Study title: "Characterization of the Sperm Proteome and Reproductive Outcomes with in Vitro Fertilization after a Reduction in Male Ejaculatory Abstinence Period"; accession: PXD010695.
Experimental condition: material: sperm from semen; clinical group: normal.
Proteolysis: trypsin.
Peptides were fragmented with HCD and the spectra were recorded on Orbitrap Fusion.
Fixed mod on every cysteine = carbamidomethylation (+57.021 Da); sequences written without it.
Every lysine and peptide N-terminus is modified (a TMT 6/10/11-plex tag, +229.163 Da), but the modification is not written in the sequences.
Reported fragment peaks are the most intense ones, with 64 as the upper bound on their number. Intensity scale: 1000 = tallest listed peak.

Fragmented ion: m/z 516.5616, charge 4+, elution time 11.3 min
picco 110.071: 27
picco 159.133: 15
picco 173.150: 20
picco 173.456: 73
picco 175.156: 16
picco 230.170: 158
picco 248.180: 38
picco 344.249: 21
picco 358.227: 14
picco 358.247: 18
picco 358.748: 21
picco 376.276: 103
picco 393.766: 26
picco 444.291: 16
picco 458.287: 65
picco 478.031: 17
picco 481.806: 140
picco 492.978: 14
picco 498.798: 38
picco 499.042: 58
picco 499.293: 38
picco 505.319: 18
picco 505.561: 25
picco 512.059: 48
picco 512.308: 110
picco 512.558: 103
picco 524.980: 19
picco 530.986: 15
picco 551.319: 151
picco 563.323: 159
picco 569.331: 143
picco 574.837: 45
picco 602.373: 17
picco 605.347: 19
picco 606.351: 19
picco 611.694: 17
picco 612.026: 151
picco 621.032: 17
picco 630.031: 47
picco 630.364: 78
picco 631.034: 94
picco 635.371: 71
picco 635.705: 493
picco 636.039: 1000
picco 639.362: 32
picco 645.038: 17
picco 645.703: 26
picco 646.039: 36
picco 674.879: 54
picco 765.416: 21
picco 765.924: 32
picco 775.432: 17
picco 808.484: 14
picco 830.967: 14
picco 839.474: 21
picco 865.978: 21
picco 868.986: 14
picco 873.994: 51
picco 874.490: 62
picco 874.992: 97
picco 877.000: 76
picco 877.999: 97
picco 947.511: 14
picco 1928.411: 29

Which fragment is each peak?
230.17 is intact tag, 358.23 is b1, 358.25 is b2^2, 376.28 is y1, 393.77 is b3^2, 458.29 is b4^2, 481.81 is y4^2, 512.06 is prec-18^4, 512.31 is prec-17^4, 512.56 is prec-17^4 iso1, 524.98 is b8^3, 551.32 is b6^2, 563.32 is b9^3, 574.84 is y6^2, 605.35 is y3, 639.36 is y7^2, 674.88 is y8^2

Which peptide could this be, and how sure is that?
{"QKAEADKNDK": 0.99}

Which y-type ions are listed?
y1, y3, y4, y6, y7 and y8.

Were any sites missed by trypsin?
Cleavage was missed after K2 and K7, for a total of 2.